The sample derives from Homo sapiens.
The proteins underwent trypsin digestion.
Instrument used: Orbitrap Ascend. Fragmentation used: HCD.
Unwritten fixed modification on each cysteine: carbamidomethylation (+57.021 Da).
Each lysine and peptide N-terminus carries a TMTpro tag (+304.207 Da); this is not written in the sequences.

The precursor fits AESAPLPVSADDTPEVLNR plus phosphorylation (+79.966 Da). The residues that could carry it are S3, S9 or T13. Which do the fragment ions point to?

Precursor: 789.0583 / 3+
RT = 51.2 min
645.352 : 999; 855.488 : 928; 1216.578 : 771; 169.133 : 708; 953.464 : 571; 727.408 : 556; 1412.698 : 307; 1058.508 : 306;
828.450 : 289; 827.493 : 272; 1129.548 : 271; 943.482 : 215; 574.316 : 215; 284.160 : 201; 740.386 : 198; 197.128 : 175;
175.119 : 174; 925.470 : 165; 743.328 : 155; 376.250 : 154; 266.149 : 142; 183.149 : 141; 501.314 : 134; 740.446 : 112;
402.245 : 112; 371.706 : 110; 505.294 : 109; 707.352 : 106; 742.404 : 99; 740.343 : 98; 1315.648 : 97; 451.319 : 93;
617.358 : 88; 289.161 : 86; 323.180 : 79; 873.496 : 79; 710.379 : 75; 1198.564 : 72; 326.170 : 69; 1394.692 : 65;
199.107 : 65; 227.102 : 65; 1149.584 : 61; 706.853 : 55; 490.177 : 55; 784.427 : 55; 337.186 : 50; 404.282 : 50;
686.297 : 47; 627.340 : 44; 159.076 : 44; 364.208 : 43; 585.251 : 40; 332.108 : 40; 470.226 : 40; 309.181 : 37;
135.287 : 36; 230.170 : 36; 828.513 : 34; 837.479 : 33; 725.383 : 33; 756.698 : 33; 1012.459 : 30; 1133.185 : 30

With the modification at S3, the peptide reads AES[Phospho]APLPVSADDTPEVLNR. Agreement with b6 at 953.464, y11 at 1216.578 and y13 at 1412.698 is found for S3 but not for S9. Take b6 at 953.464, y11 at 1216.578 and y13 at 1412.698: this evidence fits S3 and not T13.

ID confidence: near certain, 99%
Assignments: int. SA = 159.076; int. PV-CO = 169.133; y1 = 175.119; int. PV = 197.128; int. TP = 199.107; int. PE = 227.102; int. PVS-H2O = 266.149; int. PVS = 284.160; y2 = 289.161; int. PEV = 326.170; int. DDT = 332.108; y6++ = 364.208; b1 = 376.250; y3 = 402.245; int. PVSAD = 470.226; y4 = 501.314; b2 = 505.294; b3-H3PO4 = 574.316; int. PVSADD = 585.251; b4-H3PO4 = 645.352; y13++ = 706.853; y6-NH3 = 710.379; y6 = 727.408; b5-H3PO4 = 742.404; b4 = 743.328; y7 = 828.450; b6-H3PO4 = 855.488; y8-H2O = 925.470; y8 = 943.482; b6 = 953.464; y9 = 1058.508; y10 = 1129.548; b8 = 1149.584; y11-H2O = 1198.564; y11 = 1216.578; y12 = 1315.648; y13-H2O = 1394.692; y13 = 1412.698